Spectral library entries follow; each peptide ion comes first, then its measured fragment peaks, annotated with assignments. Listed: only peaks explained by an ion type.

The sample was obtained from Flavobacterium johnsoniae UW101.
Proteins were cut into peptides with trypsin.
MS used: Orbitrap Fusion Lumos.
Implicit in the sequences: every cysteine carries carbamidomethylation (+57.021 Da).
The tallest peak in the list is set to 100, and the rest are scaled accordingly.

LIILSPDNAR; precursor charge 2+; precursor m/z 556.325
175.1191 [14.35] "y1"; 199.1798 [100.00] "a2"; 227.1748 [67.31] "b2"; 572.2787 [39.57] "y5"; 659.3088 [85.87] "y6"; 772.3928 [76.85] "y7"; 885.4772 [89.07] "y8"
Chance of being right: 99%

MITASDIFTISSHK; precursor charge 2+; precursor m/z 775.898
173.0922 [8.72] "TA internal"; 217.1369 [100.00] "a2"; 245.1318 [26.86] "b2"; 328.1691 [11.95] "b3-H2O"; 375.1514 [13.32] "TASD internal"; 458.2353 [22.60] "y4"; 672.3668 [17.98] "y6"; 819.4372 [52.44] "y7"; 932.5223 [18.29] "y8"; 1047.5502 [20.98] "y9"
1134.5797 [37.35] "y10"; 1205.6165 [19.34] "y11"; 1306.6666 [55.76] "y12"
Chance of being right: 99%